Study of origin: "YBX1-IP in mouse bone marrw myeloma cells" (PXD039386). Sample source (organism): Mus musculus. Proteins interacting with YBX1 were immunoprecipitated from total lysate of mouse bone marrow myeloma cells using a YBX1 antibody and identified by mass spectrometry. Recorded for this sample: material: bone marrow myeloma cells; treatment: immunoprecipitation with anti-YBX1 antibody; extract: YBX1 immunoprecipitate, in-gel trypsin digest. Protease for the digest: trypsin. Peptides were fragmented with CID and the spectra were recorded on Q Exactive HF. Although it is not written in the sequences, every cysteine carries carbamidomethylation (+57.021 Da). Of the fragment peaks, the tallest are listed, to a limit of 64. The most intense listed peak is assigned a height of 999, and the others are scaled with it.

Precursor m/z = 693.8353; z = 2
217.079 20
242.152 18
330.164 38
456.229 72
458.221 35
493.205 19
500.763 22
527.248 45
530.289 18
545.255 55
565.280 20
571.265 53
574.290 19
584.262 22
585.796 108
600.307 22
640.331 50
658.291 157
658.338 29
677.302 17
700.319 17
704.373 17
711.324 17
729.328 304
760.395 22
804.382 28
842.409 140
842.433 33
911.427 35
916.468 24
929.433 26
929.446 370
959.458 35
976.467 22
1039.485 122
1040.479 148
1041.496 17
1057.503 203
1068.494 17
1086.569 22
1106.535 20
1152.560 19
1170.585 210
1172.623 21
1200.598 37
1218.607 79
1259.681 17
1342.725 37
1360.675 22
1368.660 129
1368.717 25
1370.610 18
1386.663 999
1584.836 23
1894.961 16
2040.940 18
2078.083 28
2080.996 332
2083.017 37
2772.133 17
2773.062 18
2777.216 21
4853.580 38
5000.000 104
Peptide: SEIQSLASDHSGR 0.99
Molecular formula: C55H91N19O23 | Mass error: +1.8 ppm | Share of listed intensity explained: 69% | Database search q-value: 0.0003 | From protein: Tight junction protein 1 (Tjp1, P39447) | Protein positions: 290-302 | Species: Mus musculus | Measured neutral mass: 1385.656 Da | Peptide ends: one end was not made by the enzyme | Order taken from the database: S1-E2, S11-R13
Matched peaks: prec (1386.66) | y9 (929.45) | y7 (729.33) | y11 (1170.59) | y10 (1057.50) | y6 (658.29) | y10-NH3 (1040.48) | y8 (842.41) | y10-H2O (1039.49) | y11 2+ (585.80) | y4 (456.23) | b5 (545.26) | y5 (571.27) | b6-H2O (640.33) | b5-H2O (527.25) | b3 (330.16) | b4 (458.22) | y9-H2O (911.43) | b6 (658.34) | b2 (217.08) | y11-H2O (1152.56) | internal IQ (242.15) | y7-H2O (711.32) | b10 (1068.49)